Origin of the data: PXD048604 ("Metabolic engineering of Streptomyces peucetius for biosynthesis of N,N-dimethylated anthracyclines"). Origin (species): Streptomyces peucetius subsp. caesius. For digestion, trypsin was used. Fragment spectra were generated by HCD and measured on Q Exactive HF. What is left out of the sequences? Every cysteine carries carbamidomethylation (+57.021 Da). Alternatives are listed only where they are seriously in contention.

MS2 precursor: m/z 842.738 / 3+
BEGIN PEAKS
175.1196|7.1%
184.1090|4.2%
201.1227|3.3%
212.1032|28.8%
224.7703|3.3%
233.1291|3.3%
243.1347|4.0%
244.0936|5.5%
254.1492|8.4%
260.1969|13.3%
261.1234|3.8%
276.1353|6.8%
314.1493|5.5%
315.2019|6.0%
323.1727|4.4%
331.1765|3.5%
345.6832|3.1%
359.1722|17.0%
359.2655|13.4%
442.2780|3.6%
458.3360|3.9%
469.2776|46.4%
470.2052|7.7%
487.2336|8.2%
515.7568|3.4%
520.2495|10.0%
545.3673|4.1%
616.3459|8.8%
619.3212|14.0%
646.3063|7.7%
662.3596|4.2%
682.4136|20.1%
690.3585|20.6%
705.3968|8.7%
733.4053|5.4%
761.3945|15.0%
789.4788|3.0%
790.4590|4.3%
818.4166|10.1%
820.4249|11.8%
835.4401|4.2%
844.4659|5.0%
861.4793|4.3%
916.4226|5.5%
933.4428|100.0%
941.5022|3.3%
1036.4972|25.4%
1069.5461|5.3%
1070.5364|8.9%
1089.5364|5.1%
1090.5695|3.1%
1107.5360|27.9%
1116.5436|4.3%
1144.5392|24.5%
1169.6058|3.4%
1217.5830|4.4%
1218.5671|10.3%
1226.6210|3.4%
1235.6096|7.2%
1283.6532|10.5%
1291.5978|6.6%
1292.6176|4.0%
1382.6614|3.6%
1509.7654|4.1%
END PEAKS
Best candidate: RAYEVAAGDPNFQATDDCSVVLK - 99%
Elemental formula: C108H168N30O38S | Intensity explained: 66% | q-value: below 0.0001 | Taxon: Streptomyces peucetius
Marked peaks: 184.1090 internal-PN-CO | 212.1032 internal-PN | 244.0936 internal-AGD | 260.1969 y2 | 276.1353 internal-FQ | 345.6832 b6 2+ | 359.1722 internal-PNF | 359.2655 y3 | 458.3360 y4 | 487.2336 internal-PNFQ | 515.7568 b10 2+ | 520.2495 b4 | 545.3673 y5 | 619.3212 b5 | 646.3063 b12 2+ | 662.3596 a6 | 690.3585 b6 | 705.3968 y6 | 761.3945 b7 | 818.4166 b8 | 820.4249 y7 | 916.4226 b9-NH3 | 933.4428 b9 | 1036.4972 y9 | 1107.5360 y10 | 1116.5436 a11 | 1144.5392 b11 | 1217.5830 y11-H2O | 1218.5671 y11-NH3 | 1291.5978 b12 | 1382.6614 y12